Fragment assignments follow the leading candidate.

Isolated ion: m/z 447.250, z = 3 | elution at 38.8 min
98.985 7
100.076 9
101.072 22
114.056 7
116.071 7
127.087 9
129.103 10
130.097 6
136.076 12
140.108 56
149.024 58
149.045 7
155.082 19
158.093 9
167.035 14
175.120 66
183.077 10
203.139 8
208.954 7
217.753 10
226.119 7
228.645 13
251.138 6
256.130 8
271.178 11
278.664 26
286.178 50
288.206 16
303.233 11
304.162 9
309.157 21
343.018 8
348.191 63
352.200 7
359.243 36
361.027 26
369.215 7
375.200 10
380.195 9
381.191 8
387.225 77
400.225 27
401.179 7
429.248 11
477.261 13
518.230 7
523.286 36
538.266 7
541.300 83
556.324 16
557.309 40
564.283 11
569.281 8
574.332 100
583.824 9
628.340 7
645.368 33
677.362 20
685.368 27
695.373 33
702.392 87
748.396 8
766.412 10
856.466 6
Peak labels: y1 +R (175.12), y2 +L (288.21), y3 +A (359.24), y5 +QS (574.33), y6 +A (645.37), y7 +G (702.39), y8(2+) +P (400.23), y9 +G (856.47), y10(2+) +P (477.26), b2 +TK(prop) (286.18), b3 +T (387.23), b5 +PG (541.30), b7 +PG (695.37), b7(2+) (348.19), b8 +A (766.41), y1-NH3 (158.09), y2-NH3 (271.18), y4-NH3 (429.25), y5-H2O (556.32), y5-NH3 (557.31), y5-H2O(2+) (278.66), y6-NH3 (628.34), y7-NH3 (685.37), b3-H2O (369.22), b5-H2O (523.29), b7-H2O (677.36), b8-H2O (748.40), b8-NH3(2+) (375.20), PG-CO internal (127.09), PG internal (155.08), PGA internal (226.12), TPG internal (256.13), PGPG internal (309.16), PGPGA internal (380.20), Q immonium (101.07)
Best candidate: TK(prop)TPGPGAQSALR
Reliability: 55%

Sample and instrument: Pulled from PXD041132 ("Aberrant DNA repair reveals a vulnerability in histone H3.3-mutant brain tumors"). The sample was obtained from Homo sapiens. Proteolytic enzyme: trypsin. The instrument in this experiment was Q Exactive HF; ions were fragmented by HCD.